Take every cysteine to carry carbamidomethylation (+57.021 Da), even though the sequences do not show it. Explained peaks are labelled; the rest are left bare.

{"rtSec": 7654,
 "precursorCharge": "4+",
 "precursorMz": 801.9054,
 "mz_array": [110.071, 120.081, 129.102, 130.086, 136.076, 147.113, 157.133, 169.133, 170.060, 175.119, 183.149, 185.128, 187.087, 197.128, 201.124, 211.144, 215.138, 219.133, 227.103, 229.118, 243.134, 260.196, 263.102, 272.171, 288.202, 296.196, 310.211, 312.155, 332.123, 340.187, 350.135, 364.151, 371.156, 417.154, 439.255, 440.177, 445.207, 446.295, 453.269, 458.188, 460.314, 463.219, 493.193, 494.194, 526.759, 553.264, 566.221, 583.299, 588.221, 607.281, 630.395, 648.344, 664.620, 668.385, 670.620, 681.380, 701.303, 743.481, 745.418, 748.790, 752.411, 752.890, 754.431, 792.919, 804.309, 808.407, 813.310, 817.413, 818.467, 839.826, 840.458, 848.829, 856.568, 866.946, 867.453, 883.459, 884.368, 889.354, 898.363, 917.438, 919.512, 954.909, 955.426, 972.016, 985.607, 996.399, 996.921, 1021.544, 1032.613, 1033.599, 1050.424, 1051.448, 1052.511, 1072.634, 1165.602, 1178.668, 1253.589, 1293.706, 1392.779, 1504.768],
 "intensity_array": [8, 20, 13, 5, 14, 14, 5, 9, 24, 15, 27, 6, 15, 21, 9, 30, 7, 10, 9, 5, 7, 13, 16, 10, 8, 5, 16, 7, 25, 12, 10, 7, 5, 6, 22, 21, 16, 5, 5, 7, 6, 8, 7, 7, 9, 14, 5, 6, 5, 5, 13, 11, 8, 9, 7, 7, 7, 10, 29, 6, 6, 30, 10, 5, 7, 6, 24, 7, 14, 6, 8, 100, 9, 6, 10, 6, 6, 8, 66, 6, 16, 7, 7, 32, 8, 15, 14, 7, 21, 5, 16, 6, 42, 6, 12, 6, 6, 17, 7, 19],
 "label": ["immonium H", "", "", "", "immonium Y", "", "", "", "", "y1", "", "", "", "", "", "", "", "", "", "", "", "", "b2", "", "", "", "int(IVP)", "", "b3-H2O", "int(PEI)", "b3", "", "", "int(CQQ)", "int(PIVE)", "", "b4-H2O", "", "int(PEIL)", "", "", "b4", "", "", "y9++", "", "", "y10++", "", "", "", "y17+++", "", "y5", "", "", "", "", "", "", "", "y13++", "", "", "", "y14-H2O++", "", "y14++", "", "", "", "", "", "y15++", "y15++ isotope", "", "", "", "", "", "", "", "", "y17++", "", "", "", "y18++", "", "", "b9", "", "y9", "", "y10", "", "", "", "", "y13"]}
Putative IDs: {"(fo)-YASICQQNGIVPIVEPEILPDGDHDLKR": 0.35}
Observed mass: 3203.592 Da

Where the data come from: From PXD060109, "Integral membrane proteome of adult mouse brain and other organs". The biological material was derived from Mus musculus. Recorded for this sample: genotype: wild type; material: skeletal muscle; extract: integral membrane fraction (carbonate-extracted); time: adult. The digest was prepared with trypsin.